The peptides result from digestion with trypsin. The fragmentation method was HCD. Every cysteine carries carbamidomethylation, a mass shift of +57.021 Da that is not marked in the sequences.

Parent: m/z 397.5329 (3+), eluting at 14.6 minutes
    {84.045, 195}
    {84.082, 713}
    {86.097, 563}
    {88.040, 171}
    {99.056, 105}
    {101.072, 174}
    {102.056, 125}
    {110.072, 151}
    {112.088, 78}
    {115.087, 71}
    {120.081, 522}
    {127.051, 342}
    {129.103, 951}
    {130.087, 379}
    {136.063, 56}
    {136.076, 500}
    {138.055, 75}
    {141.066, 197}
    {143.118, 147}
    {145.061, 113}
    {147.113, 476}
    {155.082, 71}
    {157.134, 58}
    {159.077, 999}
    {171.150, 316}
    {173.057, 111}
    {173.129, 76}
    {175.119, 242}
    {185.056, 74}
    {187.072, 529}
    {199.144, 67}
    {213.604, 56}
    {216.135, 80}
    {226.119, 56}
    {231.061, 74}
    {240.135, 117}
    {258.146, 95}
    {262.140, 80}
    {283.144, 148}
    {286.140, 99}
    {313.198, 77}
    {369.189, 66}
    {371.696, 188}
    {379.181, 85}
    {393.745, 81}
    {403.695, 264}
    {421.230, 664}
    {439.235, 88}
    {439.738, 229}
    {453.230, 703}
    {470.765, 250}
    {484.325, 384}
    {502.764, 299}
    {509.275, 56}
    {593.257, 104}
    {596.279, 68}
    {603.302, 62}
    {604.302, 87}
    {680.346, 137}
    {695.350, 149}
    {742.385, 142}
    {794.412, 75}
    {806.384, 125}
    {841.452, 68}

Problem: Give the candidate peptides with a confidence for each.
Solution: DAVVGRPSM[Oxidation]DK
Estimated probability: 99%
Lower-ranked matches: none in contention

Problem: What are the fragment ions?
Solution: 147.11 [y1]; 262.14 [y2]; 593.26 [y5]; 806.38 [y7]; 403.70 [y7 2+]; 453.23 [y8 2+]; 502.76 [y9 2+]; 187.07 [b2]; 286.14 [b3]; 129.10 [y1-H2O]; 130.09 [y1-NH3]; 742.39 [y7-CH4SO]; 371.70 [y7-CH4SO 2+]; 841.45 [y8-CH4SO]; 421.23 [y8-CH4SO 2+]; 470.77 [y9-CH4SO 2+]; 88.04 [a1]; 159.08 [a2]; 258.15 [a3]; 313.20 [VGR internal]; 84.08 [imm K-NH3]; 112.09 [imm R-NH3]

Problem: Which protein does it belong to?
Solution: Atlastin-3 (ATL3, Q6DD88), residues 528 to 538.

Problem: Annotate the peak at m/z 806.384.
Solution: The ion at m/z 806.384 is y7, corresponding to the last 7 residues (GRPSMDK), charge 1+.